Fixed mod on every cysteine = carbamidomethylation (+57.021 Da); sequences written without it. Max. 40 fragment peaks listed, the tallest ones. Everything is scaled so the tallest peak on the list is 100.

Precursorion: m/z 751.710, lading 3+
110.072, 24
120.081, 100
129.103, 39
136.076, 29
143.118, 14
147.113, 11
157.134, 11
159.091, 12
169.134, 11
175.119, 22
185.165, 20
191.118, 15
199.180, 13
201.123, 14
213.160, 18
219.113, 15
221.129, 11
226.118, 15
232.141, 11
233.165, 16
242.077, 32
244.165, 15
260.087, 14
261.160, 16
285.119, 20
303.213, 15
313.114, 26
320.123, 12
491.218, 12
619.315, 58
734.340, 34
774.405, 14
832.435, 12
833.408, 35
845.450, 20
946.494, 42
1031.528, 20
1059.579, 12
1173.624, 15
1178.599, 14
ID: GDSALFAVN[Deamidated]GFNILVDGGSDRK
Probability: 0.90
Calculated monoisotopic mass: 2252.1073 Da | Cleavages seen: 9 of 21 | Taxon: Homo sapiens | Neutral mass: 2252.108 Da | Order not fixed by the main ion series: G1-S3, A4-F11, G17-D20
What each peak is: 120.081 (Imm-F) | 619.315 (y6) | 946.494 (y9) | 129.103 (y1-H2O) | 833.408 (y8) | 734.340 (y7) | 242.077 (b3-H2O) | 313.114 (b4-H2O) | 185.165 (internal-LV-CO) | 213.160 (internal-LV) | 233.165 (internal-LF-CO) | 261.160 (internal-LF) | 219.113 (internal-FA) | 191.118 (internal-FA-CO) | 303.213 (y2) | 1173.624 (y11) | 260.087 (b3) | 320.123 (internal-N[Deamidated]GF) | 1059.579 (y10) | 147.113 (y1)

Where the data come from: Material from Homo sapiens was analysed. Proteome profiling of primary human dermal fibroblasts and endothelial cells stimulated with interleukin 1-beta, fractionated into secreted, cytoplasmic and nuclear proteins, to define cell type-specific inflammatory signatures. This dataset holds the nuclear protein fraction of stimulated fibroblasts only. Interleukin 1-beta stimulated fibroblasts fractionated into nuclear proteins; bottom-up digestion, data-dependent LC-MS/MS on a Q Exactive Orbitrap, MaxQuant label-free quantification. Sample details: material: fibroblast cells; treatment: interleukin 1-beta; extract: nuclear protein fraction; method: data-dependent LC-MS/MS, Q Exactive, label-free. Digestion: trypsin. Fragmentation technique: HCD.